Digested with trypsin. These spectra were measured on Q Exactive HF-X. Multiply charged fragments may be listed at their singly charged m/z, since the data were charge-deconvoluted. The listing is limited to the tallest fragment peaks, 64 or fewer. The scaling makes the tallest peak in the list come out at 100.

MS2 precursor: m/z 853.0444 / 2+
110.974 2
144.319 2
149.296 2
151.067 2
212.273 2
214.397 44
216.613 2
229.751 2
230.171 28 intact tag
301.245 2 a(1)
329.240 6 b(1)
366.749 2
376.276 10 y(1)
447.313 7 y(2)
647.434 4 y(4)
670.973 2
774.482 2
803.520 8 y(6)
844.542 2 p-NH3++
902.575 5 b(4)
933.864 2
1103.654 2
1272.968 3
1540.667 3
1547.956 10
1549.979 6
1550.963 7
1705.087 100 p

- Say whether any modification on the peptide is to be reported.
  Yes. Modification list: a TMT 6/10/11-plex tag on the N-terminus, a TMT 6/10/11-plex tag on K3 and a TMT 6/10/11-plex tag on K10.

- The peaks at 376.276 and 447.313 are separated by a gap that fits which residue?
  With a residue mass of 71.037, alanine (A) matches the gap of 71.037.

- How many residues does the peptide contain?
  10 residues long.

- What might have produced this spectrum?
  [+229.1629]-VTK[+229.1629]DGVTVAK[+229.1629]
Match confidence: 99%

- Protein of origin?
  60 kDa heat shock protein, mitochondrial (HSPD1, P10809), residues 73 to 82.

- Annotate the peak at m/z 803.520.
  That peak, m/z 803.520, is y(6): the last 6 residues (GVTVAK), charge 1+.

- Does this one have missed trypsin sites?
  No cut occurred after K3, so the count is 1.